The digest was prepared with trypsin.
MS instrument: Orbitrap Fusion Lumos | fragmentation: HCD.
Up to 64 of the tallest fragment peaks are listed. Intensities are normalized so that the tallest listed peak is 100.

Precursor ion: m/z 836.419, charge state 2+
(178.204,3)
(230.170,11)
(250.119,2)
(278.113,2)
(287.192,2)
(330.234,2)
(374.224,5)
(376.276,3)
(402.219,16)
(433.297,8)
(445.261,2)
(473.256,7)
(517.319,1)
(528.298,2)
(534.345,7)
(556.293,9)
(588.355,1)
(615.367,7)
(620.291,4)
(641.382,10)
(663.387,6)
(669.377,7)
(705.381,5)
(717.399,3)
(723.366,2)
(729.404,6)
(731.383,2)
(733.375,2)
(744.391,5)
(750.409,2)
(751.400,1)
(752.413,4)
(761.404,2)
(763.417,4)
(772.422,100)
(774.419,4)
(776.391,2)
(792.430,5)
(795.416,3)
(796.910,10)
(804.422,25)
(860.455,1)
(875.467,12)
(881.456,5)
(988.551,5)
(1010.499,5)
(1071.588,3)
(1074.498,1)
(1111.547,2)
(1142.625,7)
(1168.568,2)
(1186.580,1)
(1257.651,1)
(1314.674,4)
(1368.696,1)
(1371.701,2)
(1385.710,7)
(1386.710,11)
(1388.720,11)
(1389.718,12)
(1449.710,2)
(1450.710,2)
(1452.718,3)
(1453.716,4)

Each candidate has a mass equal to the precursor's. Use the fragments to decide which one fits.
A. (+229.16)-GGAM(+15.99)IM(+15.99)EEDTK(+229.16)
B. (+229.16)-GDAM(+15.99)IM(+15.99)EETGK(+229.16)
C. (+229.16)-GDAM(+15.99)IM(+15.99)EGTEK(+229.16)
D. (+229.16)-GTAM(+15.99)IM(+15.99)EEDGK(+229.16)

The answer is B, (+229.16)-GDAM(+15.99)IM(+15.99)EETGK(+229.16). b and y ions matched: 2 for A, 10 for B, 8 for C and 3 for D.

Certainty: high
Interpreted peaks: [(230.170, "cleaved tag"), (287.192, "b1"), (374.224, "a2"), (376.276, "y1"), (402.219, "b2"), (433.297, "y2"), (445.261, "a3"), (473.256, "b3"), (517.319, "y3-NH3"), (534.345, "y3"), (556.293, "b4-CH4SO"), (620.291, "b4"), (663.387, "y4"), (669.377, "b5-CH4SO"), (705.381, "a5"), (733.375, "b5"), (774.419, "y5-H2O"), (792.430, "y5"), (804.422, "p-CH4SO 2+"), (875.467, "y6-CH4SO"), (988.551, "y7-CH4SO"), (1074.498, "b8-CH4SO")]